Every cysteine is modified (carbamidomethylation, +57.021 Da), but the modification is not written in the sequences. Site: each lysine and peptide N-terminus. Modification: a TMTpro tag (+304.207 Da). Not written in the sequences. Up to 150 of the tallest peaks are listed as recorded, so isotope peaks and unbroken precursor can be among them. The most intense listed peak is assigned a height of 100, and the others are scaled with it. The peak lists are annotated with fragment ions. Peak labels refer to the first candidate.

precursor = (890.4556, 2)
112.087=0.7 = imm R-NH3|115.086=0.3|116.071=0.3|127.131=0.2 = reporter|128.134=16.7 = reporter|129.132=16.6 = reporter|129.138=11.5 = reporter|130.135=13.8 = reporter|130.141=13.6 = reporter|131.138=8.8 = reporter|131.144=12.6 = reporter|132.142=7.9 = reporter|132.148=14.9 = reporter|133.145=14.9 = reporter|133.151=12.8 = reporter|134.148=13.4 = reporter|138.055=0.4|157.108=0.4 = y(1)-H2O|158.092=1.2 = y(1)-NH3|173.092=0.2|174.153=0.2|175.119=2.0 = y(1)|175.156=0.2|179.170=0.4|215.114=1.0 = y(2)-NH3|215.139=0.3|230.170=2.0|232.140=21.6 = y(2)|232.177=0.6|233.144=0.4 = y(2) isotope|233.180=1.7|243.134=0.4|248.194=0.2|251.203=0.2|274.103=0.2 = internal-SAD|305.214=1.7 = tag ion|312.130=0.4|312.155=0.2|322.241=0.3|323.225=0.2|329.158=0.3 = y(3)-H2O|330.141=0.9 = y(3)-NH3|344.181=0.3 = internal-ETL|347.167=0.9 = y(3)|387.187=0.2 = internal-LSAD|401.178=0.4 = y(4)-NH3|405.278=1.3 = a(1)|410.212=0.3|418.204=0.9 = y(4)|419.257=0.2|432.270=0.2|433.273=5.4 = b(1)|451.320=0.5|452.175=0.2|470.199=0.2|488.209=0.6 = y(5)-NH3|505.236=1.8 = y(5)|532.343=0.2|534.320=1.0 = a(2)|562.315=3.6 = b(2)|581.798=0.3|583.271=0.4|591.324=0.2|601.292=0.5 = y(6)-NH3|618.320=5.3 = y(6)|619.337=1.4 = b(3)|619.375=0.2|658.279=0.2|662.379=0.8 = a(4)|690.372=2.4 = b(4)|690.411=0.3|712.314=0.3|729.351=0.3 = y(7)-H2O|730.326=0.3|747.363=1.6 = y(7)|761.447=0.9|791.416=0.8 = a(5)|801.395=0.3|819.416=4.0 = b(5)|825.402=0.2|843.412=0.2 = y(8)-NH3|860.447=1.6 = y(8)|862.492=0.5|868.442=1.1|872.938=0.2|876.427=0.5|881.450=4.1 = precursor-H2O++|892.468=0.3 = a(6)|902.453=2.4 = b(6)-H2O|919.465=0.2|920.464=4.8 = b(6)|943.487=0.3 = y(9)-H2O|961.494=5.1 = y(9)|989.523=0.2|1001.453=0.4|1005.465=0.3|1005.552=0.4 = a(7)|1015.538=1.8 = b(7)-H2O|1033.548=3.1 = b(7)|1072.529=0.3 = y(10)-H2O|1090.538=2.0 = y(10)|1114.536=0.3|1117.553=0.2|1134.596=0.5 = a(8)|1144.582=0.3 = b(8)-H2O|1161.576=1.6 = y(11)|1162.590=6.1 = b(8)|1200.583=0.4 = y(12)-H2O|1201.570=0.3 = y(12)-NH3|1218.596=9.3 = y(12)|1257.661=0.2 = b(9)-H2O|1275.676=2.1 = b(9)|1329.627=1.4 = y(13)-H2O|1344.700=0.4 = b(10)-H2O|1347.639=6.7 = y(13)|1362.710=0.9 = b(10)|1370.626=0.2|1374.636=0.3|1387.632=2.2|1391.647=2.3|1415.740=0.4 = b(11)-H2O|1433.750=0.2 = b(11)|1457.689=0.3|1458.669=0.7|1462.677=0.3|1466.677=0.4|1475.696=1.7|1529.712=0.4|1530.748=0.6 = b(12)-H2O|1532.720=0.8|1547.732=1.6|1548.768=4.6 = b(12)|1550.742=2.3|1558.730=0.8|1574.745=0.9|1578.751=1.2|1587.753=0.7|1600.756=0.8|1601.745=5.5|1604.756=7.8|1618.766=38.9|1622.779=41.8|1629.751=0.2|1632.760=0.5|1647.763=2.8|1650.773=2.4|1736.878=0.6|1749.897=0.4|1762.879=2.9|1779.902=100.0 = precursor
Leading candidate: QEGAETLELSADGR, 0.99
PTMs: only the fixed ones
Monoisotopic mass: 1778.8971 Da
Bonds covered: 13 of 13
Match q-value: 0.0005
Protein: Vesicular glutamate transporter 1 (Slc17a7, Q62634)
Species: Rattus norvegicus
Observed mass: 1778.897 Da

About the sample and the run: Origin (species): Rattus norvegicus. Experimental condition: material: hippocampus; time: aged (70 weeks old at start); tmt mix: ethanol gavage and water gavage rats; fraction: 4. Digestion protease: trypsin. The mass spectrometer used for acquisition was Q Exactive HF.